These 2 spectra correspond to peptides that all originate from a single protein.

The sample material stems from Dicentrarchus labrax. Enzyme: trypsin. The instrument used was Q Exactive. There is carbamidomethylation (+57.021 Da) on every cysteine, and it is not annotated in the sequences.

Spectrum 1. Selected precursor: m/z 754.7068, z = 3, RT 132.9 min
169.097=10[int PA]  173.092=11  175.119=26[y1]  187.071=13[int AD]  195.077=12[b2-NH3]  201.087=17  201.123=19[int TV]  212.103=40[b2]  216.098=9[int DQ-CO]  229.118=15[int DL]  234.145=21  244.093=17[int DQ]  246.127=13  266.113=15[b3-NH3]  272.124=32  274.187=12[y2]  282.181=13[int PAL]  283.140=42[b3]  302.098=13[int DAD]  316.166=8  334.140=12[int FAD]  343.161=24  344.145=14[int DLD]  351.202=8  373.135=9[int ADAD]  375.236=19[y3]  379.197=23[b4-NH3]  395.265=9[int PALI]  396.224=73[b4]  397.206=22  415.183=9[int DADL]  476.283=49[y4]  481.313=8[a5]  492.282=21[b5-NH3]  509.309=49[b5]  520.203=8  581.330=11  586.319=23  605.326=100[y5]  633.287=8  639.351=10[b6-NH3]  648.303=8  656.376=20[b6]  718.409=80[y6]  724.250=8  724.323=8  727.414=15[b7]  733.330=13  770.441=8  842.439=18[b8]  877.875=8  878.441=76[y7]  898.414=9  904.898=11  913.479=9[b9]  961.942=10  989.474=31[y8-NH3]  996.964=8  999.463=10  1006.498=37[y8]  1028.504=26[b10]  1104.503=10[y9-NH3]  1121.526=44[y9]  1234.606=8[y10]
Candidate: NPALIFADADLDQCIETTVR (high)

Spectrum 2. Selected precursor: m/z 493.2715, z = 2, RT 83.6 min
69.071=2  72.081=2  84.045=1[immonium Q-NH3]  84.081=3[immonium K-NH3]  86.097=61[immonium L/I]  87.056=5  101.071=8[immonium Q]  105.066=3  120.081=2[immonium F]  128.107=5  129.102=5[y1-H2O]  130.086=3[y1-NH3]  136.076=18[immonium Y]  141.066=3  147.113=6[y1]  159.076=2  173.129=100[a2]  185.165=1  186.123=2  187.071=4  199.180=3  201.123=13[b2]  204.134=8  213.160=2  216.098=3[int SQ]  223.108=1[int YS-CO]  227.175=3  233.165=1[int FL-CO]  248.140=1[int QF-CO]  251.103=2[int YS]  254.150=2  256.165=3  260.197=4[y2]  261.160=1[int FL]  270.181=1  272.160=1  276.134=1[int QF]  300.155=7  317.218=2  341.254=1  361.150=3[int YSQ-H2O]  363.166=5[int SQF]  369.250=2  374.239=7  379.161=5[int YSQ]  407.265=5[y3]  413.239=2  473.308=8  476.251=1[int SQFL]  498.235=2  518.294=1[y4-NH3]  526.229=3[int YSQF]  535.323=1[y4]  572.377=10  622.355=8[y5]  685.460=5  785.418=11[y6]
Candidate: SIYSQFLK (high)
Likely also present: ADILVVGIGK/2 at m/z 492.81, with b2 = 187.071; y2 = 204.134; b3 = 300.155; y3 = 317.218; y4 = 374.239; b4 = 413.239; y5 = 473.308; y6 = 572.377; y7 = 685.460

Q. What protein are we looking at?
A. 2-aminomuconic semialdehyde dehydrogenase (aldh8a1, A0A8C4E694).

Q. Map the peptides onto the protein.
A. NPALIFADADLDQCIETTVR (257-276), SIYSQFLK (297-304).

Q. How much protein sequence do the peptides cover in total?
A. Of 486 residues, they cover 28 (6%).